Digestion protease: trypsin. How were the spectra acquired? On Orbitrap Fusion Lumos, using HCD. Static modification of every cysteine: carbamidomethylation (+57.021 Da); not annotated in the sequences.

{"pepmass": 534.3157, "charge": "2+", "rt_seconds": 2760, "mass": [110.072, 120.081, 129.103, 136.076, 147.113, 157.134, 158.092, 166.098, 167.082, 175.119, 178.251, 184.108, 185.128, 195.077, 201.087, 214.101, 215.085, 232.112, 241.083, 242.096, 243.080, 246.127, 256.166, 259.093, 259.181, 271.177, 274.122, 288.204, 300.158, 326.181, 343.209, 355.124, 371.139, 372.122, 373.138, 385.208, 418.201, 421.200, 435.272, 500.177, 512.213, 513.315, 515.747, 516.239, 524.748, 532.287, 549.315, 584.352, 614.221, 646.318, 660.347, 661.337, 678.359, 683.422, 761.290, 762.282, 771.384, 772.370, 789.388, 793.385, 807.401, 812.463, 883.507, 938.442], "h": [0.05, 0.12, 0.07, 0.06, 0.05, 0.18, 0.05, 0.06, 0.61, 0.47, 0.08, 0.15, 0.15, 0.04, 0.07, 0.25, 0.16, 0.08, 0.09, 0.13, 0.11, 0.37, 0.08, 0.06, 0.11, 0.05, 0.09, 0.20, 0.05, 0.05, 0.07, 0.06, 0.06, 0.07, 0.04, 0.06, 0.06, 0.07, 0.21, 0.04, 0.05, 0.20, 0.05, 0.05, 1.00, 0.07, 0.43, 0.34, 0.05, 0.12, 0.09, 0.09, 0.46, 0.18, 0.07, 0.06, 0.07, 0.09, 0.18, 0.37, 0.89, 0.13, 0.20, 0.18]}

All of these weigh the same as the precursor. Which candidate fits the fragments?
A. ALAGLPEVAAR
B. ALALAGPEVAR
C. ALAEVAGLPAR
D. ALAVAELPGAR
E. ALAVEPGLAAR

Option C. A count of matched b and y ions gives 5 for A, 5 for B, 10 for C, 6 for D and 6 for E.

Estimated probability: 0.99
Interpreted peaks: a(2) = 157.134; y(1)-NH3 = 158.092; y(1) = 175.119; b(2) = 185.128; b(3) = 256.166; int(AEV) = 300.158; y(3)-NH3 = 326.181; y(3) = 343.209; b(4) = 385.208; y(5) = 513.315; y(6) = 584.352; y(7) = 683.422; y(8) = 812.463; y(9) = 883.507
Probable second peptide in the scan: QMEENFLR, 2+, precursor 533.75. Ions: y(2) = 288.204; y(3) = 435.272; y(4) = 549.315; y(5) = 678.359; y(6) = 807.401; y(7) = 938.442